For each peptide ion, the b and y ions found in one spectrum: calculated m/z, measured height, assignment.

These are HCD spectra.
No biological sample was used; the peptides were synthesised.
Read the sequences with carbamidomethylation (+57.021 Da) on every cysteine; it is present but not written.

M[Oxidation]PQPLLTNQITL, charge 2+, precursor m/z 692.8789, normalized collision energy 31
132.10	21	y1
233.15	100	y2
245.10	12	b2
373.15	29	b3
583.29	31	b5
696.37	76	b6
797.42	32	b7
911.47	22	b8
1039.52	79	b9
1152.61	8	b10

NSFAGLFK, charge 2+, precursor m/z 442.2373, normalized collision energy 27
147.11	17	y1
202.08	21	b2
294.18	24	y2
349.15	17	b3
407.27	5	y3
464.29	36	y4
535.32	100	y5
682.39	41	y6
769.42	25	y7

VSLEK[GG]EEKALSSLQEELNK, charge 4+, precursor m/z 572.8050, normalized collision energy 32
147.11	12	y1
187.11	22	b2
261.16	41	y2
300.19	3	b3
374.24	32	y3
380.70	6	y6^2+
429.23	9	b4
437.24	1	y7^2+
503.28	33	y4
529.28	5	b8^2+
564.80	13	b9^2+
616.33	6	y11^2+
621.34	16	b10^2+
632.33	100	y5
664.86	9	b11^2+
671.37	10	b5
701.37	3	y17^3+
708.37	20	b12^2+
760.38	60	y6
764.91	5	b13^2+
800.41	6	b6
809.42	2	y14^2+
828.94	2	b14^2+
873.47	3	y7
929.46	7	b7
960.50	3	y8
1047.53	5	y9
1057.55	2	b8
1128.59	7	b9
1231.65	2	y11
1241.67	3	b10
1415.74	2	b12